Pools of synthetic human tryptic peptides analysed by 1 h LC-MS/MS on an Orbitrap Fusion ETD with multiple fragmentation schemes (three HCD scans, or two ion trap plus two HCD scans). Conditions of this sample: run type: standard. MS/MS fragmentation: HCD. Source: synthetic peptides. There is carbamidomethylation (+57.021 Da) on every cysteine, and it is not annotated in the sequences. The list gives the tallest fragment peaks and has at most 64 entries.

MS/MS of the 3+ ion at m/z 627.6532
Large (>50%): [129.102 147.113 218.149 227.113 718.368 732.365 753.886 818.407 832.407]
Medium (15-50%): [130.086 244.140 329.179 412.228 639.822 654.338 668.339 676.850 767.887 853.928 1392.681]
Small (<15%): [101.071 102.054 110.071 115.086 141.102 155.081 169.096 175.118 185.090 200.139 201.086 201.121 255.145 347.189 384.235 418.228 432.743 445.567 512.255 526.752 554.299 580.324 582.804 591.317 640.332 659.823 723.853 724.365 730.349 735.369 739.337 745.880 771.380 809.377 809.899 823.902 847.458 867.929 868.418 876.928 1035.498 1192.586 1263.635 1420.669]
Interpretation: SRPAPAQRWGGNGQAEAK, probability 99%
PTMs: none
Precursor error: -1.3 ppm
Intensity explained: 63%
Cleavages seen: 13 of 17
Assignments: y1 +K 147.113; y2 +A 218.149; y3 +E 347.189; y4 +A 418.228; y14(2+) 735.369; b2 +SR 244.140; b4 +PA 412.228; b5(2+) +P 255.145; b6 +A 580.324; b8(2+) +QR 432.743; b10(2+) +WG 554.299; b11(2+) +G 582.804; b12(2+) +N 639.822; b13(2+) +G 668.339; b14(2+) +Q 732.365; b15(2+) +A 767.887; b16(2+) +E 832.407; b17(2+) +A 867.929; y1-18 129.102; y1-17 130.086; y2-18 200.139; y2-17 201.121; y3-18 329.179; b2-17 227.113; b8-17 847.458; b13-17(2+) 659.823; b14-17(2+) 723.853; b16-17(2+) 823.902; a4 384.235; int. PA-28 141.102; int. PA 169.096; int. AE 201.086; Imm-Q 101.071; Imm-E 102.054